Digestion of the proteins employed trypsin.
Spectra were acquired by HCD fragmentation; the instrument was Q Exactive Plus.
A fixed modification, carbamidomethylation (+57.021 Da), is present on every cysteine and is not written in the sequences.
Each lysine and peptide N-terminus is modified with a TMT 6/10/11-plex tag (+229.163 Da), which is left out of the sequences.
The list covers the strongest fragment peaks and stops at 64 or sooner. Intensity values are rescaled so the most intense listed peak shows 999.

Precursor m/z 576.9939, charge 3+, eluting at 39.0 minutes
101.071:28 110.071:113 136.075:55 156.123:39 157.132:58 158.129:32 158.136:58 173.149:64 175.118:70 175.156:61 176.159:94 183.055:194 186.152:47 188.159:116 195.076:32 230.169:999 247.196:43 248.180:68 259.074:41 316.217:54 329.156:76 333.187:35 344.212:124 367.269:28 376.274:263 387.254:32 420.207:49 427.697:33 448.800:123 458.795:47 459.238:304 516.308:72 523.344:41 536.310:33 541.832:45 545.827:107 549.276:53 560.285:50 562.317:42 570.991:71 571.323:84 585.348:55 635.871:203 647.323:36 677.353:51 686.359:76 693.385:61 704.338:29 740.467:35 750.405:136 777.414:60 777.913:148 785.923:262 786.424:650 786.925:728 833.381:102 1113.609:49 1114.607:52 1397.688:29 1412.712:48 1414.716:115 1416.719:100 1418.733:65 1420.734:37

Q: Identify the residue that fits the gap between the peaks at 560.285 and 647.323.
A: Subtraction gives 87.038, which matches the residue mass of serine (S) (87.032).

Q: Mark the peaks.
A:
mz,ion
136.075,Y immonium
230.169,cleaved tag
316.217,a(1)
344.212,b(1)
367.269,y(2)(2+)
376.274,y(1)
448.800,y(3)(2+)
459.238,b(2)
541.832,y(5)(2+)
560.285,b(3)
570.991,precursor-H2O(3+)
571.323,precursor-NH3(3+)
585.348,y(6)(2+)
635.871,y(7)(2+)
647.323,b(4)
677.353,b(8)(2+)
693.385,y(8)(2+)
704.338,b(5)
833.381,b(6)

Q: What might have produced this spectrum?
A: NDTSGEYKK (99%)

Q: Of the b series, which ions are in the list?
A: b1, b2, b3, b4, b5, b6 and b8.

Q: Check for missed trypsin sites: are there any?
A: missed=1; after K8.

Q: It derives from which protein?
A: Annexin A6 (Anxa6, P14824), residues 307 to 315 (not unique: other genes encoding it, 1).

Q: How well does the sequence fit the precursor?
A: Error -3.7 ppm vs. calculated m/z 576.9960.